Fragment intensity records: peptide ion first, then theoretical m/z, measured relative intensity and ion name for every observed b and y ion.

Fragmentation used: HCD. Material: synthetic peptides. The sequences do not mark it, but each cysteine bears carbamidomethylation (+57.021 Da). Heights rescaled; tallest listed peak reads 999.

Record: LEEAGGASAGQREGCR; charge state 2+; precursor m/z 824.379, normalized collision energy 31
175.119 193 y1
243.134 157 b2
372.177 127 b3
392.171 286 y3
521.214 39 y4
574.765 46 y11++
638.794 999 y13++
703.315 868 y14++
767.837 63 y15++
1127.544 49 b12
1256.587 180 b13
1473.639 58 b15

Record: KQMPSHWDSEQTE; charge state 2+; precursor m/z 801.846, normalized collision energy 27
148.060 167 y1
249.108 512 y2
257.161 125 b2
377.167 174 y3
388.201 499 b3
505.729 45 b8++
506.209 27 y4
549.245 79 b9++
572.286 106 b5
593.241 46 y5
613.767 276 b10++
677.796 999 b11++
708.268 35 y6
709.345 395 b6
728.320 793 b12++
737.799 38 y12++
894.348 113 y7
895.424 242 b7
1010.451 271 b8
1031.406 95 y8
1097.483 77 b9
1215.491 307 y10
1226.526 231 b10
1346.532 121 y11
1354.584 148 b11

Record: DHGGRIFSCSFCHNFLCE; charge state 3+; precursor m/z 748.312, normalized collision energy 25
148.060 268 y1
253.093 287 b2
308.091 994 y2
421.175 100 y3
559.246 308 b10++
568.244 35 y4
712.795 42 b12++
781.325 133 b13++
838.346 316 b14++
911.880 579 b15++
968.422 999 b16++
979.376 46 y7
995.922 270 y16++
1048.438 143 b17++

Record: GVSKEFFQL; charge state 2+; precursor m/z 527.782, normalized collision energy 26
132.102 461 y1
157.097 572 b2
244.129 72 b3
260.160 265 y2
324.671 16 b6++
372.224 39 b4
398.205 181 b7++
407.229 140 y3
449.737 6 y7++
462.235 168 b8++
499.271 6 y8++
501.267 112 b5
554.297 16 y4
648.335 623 b6
683.340 15 y5
795.404 999 b7
811.435 70 y6
898.467 722 y7
923.462 366 b8

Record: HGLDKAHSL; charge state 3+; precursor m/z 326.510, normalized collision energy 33
110.071 999 imm(H)
132.102 102 y1
195.088 321 b2
219.134 51 y2
308.172 122 b3
311.669 13 b6++
356.193 40 y3
380.198 47 b7++
423.199 136 b4
423.714 13 b8++
427.230 30 y4
551.294 20 b5
555.325 10 y5
622.331 52 b6
670.352 9 y6

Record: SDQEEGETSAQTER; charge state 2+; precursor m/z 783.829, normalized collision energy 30
175.119 123 y1
203.066 173 b2
304.162 72 y2
331.125 319 b3
405.209 214 y3
460.167 251 b4
533.268 174 y4
589.210 98 b5
604.305 198 y5
682.800 52 y12++
691.337 379 y6
792.385 614 y7
921.427 208 y8
978.449 999 y9
1107.491 599 y10
1236.534 345 y11

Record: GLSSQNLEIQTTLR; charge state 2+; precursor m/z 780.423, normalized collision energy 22
171.113 36 b2
175.119 136 y1
258.145 87 b3
288.203 109 y2
389.251 214 y3
473.235 191 b5
490.298 376 y4
587.278 116 b6
608.338 145 y10++
618.357 809 y5
651.854 294 y11++
695.370 546 y12++
700.362 229 b7
731.441 677 y6
829.405 195 b8
860.484 999 y7
942.489 307 b9
973.568 419 y8
1070.548 173 b10
1087.611 571 y9
1171.595 54 b11
1215.669 128 y10
1302.701 53 y11
1389.733 35 y12